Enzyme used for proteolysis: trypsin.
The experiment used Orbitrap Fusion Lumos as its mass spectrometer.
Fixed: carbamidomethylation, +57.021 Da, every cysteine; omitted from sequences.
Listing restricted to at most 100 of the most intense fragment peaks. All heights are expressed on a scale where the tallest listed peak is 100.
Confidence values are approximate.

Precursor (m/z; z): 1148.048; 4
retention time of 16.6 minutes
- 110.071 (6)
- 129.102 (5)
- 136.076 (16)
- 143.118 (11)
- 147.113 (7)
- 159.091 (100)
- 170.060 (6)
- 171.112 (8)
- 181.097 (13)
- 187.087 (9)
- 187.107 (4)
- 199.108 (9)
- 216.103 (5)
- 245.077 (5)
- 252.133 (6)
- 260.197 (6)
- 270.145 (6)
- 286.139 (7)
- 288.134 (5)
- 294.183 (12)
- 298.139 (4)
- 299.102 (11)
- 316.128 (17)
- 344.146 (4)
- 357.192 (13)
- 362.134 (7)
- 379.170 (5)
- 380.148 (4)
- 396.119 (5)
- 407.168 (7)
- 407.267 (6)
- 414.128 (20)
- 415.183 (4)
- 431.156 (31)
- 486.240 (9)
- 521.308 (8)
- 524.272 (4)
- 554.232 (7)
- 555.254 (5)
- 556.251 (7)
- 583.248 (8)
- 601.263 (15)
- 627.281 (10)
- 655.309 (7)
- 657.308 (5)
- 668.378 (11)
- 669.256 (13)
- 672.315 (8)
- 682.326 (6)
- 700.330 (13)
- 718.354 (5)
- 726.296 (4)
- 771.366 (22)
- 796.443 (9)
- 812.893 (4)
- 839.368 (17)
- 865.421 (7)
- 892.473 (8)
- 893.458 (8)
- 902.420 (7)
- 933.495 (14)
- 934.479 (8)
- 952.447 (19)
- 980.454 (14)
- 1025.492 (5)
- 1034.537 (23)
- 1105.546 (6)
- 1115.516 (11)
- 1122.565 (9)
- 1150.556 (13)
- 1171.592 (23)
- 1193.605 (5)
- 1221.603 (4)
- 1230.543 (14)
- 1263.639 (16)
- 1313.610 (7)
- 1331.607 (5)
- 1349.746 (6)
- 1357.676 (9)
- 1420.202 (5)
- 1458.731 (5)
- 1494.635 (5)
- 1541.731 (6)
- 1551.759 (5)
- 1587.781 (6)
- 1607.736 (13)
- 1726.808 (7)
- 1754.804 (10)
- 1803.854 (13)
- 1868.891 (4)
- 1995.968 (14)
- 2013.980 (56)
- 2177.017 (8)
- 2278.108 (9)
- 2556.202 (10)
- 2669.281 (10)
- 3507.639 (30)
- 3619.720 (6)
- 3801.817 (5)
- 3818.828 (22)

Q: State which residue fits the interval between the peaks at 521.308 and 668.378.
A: The step is 147.070; phenylalanine (F) has residue mass 147.068 and matches it.

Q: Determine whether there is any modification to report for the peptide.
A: Modifications to report: none.

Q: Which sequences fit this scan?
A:
1) GLWEDVAPTLPDGHFDGILYDTYPLSEETWHTHQFNFIK (0.99)

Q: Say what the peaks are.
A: [(159.091, "immonium W"), (2013.980, "y16"), (431.156, "internal WED"), (3507.639, "y29"), (1034.537, "y8"), (1171.592, "y9"), (3818.828, "y32"), (771.366, "b7"), (316.128, "internal WE"), (136.076, "immonium Y"), (601.263, "b5"), (1995.968, "y16-H2O"), (933.495, "y7"), (1803.854, "y14"), (1607.736, "b29-H2O 2+"), (181.097, "internal PT-H2O"), (700.330, "b6"), (357.192, "b3"), (668.378, "y5"), (143.118, "a2"), (2556.202, "y20"), (2669.281, "y21"), (486.240, "b4"), (199.108, "internal PT"), (796.443, "y6"), (1357.676, "y10"), (2278.108, "y18"), (583.248, "b5-H2O"), (171.112, "b2"), (521.308, "y4"), (2177.017, "y17"), (147.113, "y1"), (554.232, "internal ETWH"), (902.420, "y14 2+"), (362.134, "internal YDT-H2O"), (286.139, "internal DVA"), (407.168, "internal PDGH"), (270.145, "internal APT"), (252.133, "internal APT-H2O"), (260.197, "y2"), (407.267, "y3"), (1587.781, "y12"), (682.326, "b6-H2O"), (110.071, "immonium H"), (3801.817, "y32-NH3"), (1420.202, "y23 2+"), (245.077, "internal ED"), (1458.731, "y11"), (657.308, "internal PLSEET"), (129.102, "y1-H2O"), (288.134, "internal TW"), (415.183, "internal EDVA"), (380.148, "internal YDT"), (524.272, "internal PTLPD"), (344.146, "internal EDV")]

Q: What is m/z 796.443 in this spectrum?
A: The peak at m/z 796.443 is y6: the last 6 residues (QFNFIK), charge 1+.

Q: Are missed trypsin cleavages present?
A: Missed cleavages: none.

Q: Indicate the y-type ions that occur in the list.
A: y1, y2, y3, y4, y5, y6, y7, y8, y9, y10, y11, y12, y14, y16, y17, y18, y20, y21, y23, y29 and y32.

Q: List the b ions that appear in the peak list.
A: b2, b3, b4, b5, b6 and b7.